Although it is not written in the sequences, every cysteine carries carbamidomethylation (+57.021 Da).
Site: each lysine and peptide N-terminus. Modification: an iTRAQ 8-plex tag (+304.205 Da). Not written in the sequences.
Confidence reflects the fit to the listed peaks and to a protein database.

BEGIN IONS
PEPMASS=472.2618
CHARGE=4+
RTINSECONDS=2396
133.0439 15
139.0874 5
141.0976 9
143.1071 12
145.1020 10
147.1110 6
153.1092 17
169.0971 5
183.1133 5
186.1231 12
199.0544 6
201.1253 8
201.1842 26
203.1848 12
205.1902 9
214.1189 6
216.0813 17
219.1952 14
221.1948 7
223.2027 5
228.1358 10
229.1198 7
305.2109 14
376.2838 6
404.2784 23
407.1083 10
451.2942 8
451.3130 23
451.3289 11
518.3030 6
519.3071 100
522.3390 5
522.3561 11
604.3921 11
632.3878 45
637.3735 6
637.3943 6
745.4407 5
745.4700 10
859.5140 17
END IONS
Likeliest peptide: VDLLNVCMDAK (secure)
Modified residues: only the fixed ones
Formula: C67[13C]14H140N20[15N]2O24S2
Precursor error: -4.3 ppm
Intensity explained: 56%
Bond coverage: 8 of 10
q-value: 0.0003
Protein match: Folate receptor-like domain-containing protein (FOLR1, A0ABI8A8H4)
Position in protein: 26-36
Organism: Felis catus
Precursor neutral mass: 1885.018 Da
Marked peaks: 519.3071 b2, 632.3878 b3, 451.3130 y1, 404.2784 b1, 859.5140 b5, 133.0439 C(cam) immonium, 305.2109 whole tag, 186.1231 int NV-CO, 604.3921 a3, 522.3561 y2, 745.4700 b4, 376.2838 a1, 214.1189 int NV, 637.3735 y3

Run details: This sample is of Felis catus origin. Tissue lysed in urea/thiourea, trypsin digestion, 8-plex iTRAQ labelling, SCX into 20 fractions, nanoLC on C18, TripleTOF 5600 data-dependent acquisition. Recorded for this sample: time: 7 days post-infection. Digestion protease: trypsin. Tandem mass spectra were obtained on TripleTOF 5600.